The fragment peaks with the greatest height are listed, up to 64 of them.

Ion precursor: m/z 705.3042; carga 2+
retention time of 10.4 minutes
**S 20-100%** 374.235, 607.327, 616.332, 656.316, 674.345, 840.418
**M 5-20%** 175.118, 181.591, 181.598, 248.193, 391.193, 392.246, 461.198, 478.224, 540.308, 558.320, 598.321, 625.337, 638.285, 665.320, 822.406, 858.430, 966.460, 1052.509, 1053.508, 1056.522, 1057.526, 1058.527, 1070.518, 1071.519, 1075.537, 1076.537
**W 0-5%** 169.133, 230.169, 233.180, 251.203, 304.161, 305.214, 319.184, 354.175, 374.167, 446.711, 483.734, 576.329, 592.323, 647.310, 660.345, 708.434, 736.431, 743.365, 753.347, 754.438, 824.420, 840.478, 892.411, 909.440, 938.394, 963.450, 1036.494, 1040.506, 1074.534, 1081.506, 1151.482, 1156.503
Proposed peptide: [+304.2071]-S[+79.9663]PS[+79.9663]PVSSER
Confidence: 99%
PTMs: a TMTpro tag on the N-terminus, phosphorylation on S1 and phosphorylation on S3
Chemical formula: C46[13C]7H91N13[15N]2O25P2
Calculated monoisotopic mass: 1408.5961 Da
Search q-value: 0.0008
Organism: Mus musculus
Measured neutral mass: 1408.594 Da
Marked peaks:
y1	175.12
y2	304.16
y3	391.19
y4	478.22
y6	674.35
y8	938.39
y3-NH3	374.17
y4-NH3	461.20
y7-H3PO4	743.37
y8-H3PO4	840.42
b3-H3PO4	638.29
precursor-H3PO4 2+	656.32
whole tag	305.21

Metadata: The biological source of the sample is Mus musculus. Conditions of this sample: strain: Collaborative Cross strains (mixed in multiplex); material: heart; treatment: fasted 6 hours; extract: Fe-NTA phosphopeptide enrichment; multiplexed samples: male and female mice of 58 Collaborative Cross strains plus pooled reference. Enzyme used for proteolysis: trypsin. For these spectra the fragmentation method was HCD.